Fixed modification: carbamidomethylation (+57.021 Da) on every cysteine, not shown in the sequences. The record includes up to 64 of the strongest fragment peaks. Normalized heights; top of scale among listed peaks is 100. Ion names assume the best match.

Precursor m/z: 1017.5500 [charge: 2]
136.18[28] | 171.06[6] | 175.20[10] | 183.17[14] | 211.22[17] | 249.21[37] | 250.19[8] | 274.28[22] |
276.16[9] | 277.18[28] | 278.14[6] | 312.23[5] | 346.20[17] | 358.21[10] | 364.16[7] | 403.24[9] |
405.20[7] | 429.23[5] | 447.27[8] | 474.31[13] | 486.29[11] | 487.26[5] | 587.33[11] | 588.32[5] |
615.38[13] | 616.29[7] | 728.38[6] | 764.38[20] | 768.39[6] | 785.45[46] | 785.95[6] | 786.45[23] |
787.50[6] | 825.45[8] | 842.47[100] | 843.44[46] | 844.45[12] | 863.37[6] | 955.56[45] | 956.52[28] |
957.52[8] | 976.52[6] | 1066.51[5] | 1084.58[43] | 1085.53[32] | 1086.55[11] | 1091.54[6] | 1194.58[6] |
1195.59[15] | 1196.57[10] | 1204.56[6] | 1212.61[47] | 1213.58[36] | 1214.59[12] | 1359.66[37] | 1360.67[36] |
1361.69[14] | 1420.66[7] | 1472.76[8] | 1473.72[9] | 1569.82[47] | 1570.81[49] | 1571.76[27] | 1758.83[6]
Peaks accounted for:
- 175.20: y1
- 249.21: a2
- 274.28: y2
- 277.18: b2
- 346.20: b3-H2O
- 364.16: b3
- 403.24: y3
- 447.27: b4-H2O
- 474.31: y4
- 587.33: y5
- 588.32: y5 isotope
- 768.39: y7-NH3
- 785.45: y7
- 825.45: y8-NH3
- 842.47: y8
- 843.44: y8 isotope
- 955.56: y9
- 956.52: y9 isotope
- 1066.51: y10-H2O
- 1084.58: y10
- 1085.53: y10 isotope
- 1194.58: y11-H2O
- 1195.59: y11-NH3
- 1196.57: y11-NH3 isotope
- 1212.61: y11
- 1213.58: y11 isotope
- 1359.66: y12
- 1360.67: y12 isotope
- 1472.76: y13
- 1473.72: y13 isotope
- 1569.82: y14
- 1570.81: y14 isotope
Candidate: YLSTPLFQELGPTLAEVR
Est. probability: 99%
Modified residues: none; Monoisotopic mass: 2033.0833 Da; Mass error: +1.0 ppm; Intensity explained: 71%; Bonds covered: 15 of 17; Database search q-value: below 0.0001; Source protein: Cysteine synthase (Tery_1235, Q116I9); Location: 303-320; Protein's organism: Trichodesmium erythraeum; Order taken from the database: Y1-L2, P12-T13

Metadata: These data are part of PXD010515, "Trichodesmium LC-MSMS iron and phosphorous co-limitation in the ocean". Origin (species): Trichodesmium erythraeum IMS101. Conditions of this sample: strain: IMS101. Peptides were produced with trypsin as the protease. Spectra were acquired on Orbitrap Fusion. MS2 resolution: low (0.5 m/z tolerance).